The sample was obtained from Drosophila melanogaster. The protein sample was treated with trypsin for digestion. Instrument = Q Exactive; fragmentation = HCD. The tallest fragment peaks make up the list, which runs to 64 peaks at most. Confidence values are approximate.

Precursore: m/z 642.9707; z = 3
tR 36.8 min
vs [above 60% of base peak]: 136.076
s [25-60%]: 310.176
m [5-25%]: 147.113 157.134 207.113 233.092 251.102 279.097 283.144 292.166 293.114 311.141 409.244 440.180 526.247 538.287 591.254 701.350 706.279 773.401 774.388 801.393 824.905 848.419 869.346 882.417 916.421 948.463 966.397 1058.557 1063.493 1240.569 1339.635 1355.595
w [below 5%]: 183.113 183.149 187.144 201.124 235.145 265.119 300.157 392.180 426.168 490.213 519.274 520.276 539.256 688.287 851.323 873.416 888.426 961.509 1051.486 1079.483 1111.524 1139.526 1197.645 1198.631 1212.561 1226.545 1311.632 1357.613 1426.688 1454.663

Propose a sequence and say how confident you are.
  YDTSMRDPIFYEVYK - confident

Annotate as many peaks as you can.
- y1, 147.113
- y2, 310.176
- y3, 409.244
- y4, 538.287
- y5, 701.350
- y6, 848.419
- y7, 961.509
- y8, 1058.557
- y12^2, 774.388
- y13^2, 824.905
- y14^2, 882.417
- b2, 279.097
- b7, 869.346
- b8, 966.397
- b9, 1079.483
- b10, 1226.545
- y2-H2O, 292.166
- y4-H2O, 520.276
- y14-H2O^2, 873.416
- b7-H2O^2, 426.168
- a2, 251.102
- a9, 1051.486
- YE-CO internal, 265.119
- FY-CO internal, 283.144
- YE internal, 293.114
- FY internal, 311.141
- YEV internal, 392.180
- FYE internal, 440.180
- immonium Y, 136.076